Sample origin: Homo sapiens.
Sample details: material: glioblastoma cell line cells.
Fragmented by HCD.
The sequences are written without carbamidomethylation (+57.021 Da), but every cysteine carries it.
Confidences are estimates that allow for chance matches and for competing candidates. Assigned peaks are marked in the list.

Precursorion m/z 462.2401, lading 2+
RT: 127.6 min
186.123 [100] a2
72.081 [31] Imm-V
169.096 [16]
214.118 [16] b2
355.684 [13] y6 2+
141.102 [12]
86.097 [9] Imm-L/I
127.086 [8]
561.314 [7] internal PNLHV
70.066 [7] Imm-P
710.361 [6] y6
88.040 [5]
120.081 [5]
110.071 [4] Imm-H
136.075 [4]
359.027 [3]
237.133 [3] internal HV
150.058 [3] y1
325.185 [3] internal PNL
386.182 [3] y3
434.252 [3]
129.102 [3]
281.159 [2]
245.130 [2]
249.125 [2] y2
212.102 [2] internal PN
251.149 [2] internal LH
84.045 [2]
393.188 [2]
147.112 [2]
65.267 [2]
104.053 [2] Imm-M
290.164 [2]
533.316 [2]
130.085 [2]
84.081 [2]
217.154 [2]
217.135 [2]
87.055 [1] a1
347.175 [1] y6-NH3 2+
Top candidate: NVPNLHVM (confidence 90%)
Modifications: none; Observed mass: 922.466 Da